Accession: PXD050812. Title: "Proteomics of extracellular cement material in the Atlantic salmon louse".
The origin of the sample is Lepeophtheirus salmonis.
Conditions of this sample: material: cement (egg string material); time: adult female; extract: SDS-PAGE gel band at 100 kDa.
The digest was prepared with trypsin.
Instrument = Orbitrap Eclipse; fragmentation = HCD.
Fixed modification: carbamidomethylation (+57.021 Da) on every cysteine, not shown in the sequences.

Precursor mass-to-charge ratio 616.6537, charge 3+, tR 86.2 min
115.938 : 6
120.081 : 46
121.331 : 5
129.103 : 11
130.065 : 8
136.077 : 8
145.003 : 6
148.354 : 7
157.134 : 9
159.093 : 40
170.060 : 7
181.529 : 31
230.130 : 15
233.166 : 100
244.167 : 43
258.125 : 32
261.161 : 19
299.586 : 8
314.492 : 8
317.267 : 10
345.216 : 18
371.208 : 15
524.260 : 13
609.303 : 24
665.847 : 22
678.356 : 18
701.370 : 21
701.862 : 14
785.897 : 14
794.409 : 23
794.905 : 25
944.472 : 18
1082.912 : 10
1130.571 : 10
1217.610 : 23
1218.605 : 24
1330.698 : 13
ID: FIWALSSVEHFWTPK [99%]
Modifications: none
Error: -0.7 ppm
Matched intensity: 79%
Cleavages seen: 9 of 14
Residues the ladder does not order: F1-I2, S7-V8, E9-H10, F11-W12, P14-K15
Ion assignments:
- 120.081: F immonium
- 129.103: y1-H2O
- 159.093: W immonium
- 230.130: internal-WA-CO
- 233.166: a2
- 244.167: y2
- 258.125: internal-WA
- 261.161: b2
- 345.216: y3
- 371.208: internal-IWA
- 609.303: y10++
- 665.847: y11++
- 678.356: y5
- 701.370: y12++
- 785.897: y13-NH3++
- 794.409: y13++
- 794.905: y13++ isotope
- 944.472: y7
- 1130.571: y9
- 1217.610: y10
- 1218.605: y10 isotope
- 1330.698: y11